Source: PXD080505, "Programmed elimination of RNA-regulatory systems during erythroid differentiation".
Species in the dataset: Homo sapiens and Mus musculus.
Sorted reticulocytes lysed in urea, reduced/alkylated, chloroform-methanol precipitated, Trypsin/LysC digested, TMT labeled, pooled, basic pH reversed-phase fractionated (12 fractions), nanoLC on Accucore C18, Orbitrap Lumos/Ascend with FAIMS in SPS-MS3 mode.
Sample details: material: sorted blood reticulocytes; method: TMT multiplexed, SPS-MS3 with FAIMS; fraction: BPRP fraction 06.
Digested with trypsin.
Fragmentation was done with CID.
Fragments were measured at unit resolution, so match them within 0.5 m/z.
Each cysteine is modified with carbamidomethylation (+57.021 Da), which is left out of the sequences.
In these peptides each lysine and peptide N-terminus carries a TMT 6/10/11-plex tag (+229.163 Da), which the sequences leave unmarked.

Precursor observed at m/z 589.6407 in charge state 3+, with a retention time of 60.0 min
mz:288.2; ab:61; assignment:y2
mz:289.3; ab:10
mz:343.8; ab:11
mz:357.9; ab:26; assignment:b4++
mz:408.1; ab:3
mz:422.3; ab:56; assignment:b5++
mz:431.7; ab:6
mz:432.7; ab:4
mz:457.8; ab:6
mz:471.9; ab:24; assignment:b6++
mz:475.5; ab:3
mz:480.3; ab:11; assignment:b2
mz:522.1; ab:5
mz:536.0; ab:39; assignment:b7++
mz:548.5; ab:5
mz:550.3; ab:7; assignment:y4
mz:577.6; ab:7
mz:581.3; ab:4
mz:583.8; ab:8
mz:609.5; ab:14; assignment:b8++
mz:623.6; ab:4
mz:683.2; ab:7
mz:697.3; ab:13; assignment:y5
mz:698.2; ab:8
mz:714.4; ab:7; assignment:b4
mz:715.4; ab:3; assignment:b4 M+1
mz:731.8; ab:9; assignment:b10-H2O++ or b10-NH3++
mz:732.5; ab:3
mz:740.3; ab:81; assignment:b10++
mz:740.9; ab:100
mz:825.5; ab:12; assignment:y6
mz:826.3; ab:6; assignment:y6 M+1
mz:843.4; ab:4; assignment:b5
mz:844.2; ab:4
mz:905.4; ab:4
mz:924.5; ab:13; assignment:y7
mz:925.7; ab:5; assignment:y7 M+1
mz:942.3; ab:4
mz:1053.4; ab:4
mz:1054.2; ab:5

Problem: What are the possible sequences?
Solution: SYPHEVQFFDLR, firm

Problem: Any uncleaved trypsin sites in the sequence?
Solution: No site was missed.

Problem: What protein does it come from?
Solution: Chaperone Ric-8A (Ric8a, Q3TIR3, Mus musculus), residues 155 to 166.

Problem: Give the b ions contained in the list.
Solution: b2, b4, b5, b6, b7, b8 and b10.